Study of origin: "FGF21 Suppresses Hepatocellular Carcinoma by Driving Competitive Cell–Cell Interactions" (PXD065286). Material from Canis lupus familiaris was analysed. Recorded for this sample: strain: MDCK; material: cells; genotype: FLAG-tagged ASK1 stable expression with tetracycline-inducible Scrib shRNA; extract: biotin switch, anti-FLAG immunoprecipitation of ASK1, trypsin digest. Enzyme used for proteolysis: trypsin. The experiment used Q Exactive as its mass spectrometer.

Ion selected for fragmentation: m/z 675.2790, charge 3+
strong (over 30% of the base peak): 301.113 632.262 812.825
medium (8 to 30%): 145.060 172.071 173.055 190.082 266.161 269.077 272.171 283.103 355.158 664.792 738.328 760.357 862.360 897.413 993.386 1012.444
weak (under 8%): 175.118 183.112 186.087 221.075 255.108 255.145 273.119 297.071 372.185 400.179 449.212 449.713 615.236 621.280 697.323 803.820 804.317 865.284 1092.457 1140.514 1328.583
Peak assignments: y1 175.118; y2 272.171; y5 632.262; y6 760.357; y7 897.413; y7^2+ 449.212; y8 1012.444; y10^2+ 621.280; y11 1328.583; y11^2+ 664.792; y12^2+ 738.328; y13^2+ 812.825; y14^2+ 862.360; b2 173.055; b3 301.113; b4 400.179; y2-NH3 255.145; y5-NH3 615.236; y13-H2O^2+ 803.820; y13-NH3^2+ 804.317; b3-H2O 283.103; a2 145.060; a3 273.119; a4 372.185; int GQ 186.087; int HK 266.161; int C[+45.9877]F-CO 269.077; int C[+45.9877]F 297.071
ID: N[+0.9840]GQVC[+45.9877]FSTQDHKPC[+45.9877]NPR
Chance of being right: 75%
Alternative assignments: NGQ[+0.9840]VC[+45.9877]FSTQDHKPC[+45.9877]NPR (confidence 10%)
From protein: Protein phosphatase 1B (PPM1B, A0A8C0N3R5); Protein positions: 159-175; Neutral mass: 2022.815 Da